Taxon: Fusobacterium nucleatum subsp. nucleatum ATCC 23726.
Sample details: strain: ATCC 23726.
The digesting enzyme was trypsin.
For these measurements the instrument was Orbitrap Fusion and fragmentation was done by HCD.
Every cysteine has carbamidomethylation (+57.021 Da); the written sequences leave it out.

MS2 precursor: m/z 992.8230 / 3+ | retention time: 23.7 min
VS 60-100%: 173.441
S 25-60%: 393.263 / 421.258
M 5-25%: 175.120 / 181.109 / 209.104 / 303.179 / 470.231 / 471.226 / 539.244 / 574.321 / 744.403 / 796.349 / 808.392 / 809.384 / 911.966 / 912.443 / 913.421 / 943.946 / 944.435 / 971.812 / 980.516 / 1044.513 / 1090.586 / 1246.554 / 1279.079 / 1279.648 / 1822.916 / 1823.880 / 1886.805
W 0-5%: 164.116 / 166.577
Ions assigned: y(1) = 175.120, y(3) = 303.179, a(4) = 393.263, b(4) = 421.258, y(6) = 574.321, y(8)-CH4SO = 744.403, y(8) = 808.392, y(18)++ = 943.946, y(10) = 1044.513, b(11) = 1090.586
Proposed peptide: VLAHPASVDSIPTSANQEDHVSM(ox)GTIGAR (confidence 90%)
Modifications: oxidation on M23
Theoretical neutral mass: 2975.4407 Da
Error: +2.2 ppm
Intensity explained: 34%
Bonds covered: 7 of 28
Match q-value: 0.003
Protein match: Histidine ammonia-lyase 2 (hutH2, Q8RDU4)
Position in protein: 399-427
Precursor neutral mass: 2975.447 Da